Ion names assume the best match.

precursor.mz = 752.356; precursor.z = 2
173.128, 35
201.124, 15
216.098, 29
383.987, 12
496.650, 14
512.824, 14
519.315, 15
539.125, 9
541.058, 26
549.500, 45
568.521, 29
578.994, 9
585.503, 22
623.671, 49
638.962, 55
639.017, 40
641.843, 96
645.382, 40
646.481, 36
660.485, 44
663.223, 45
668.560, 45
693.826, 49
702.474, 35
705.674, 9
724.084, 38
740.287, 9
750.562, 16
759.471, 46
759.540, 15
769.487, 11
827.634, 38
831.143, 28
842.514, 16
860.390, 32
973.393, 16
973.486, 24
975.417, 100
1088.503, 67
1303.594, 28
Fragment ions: 860.390 [y7], 975.417 [y8 +D], 1088.503 [y9 +I], 1303.594 [y11 +SQ], 201.124 [b2 +SI], 173.128 [a2]
Proposed peptide: SISQIDYSNTYGR [90%]
Theoretical neutral mass: 1502.7001 Da | Backbone bonds with an ion: 4 of 12 | Protein match: Uncharacterized protein (SS50377_14868, V6LNJ2) | Position in protein: 610-622 | Protein's organism: Spironucleus salmonicida | Measured neutral mass: 1502.697 Da

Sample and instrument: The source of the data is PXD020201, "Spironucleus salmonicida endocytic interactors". Species: Spironucleus salmonicida. Conditions of this sample: extract: native anti-HA co-immunoprecipitation eluate. Digested with trypsin. Acquisition was done on Orbitrap Fusion Lumos.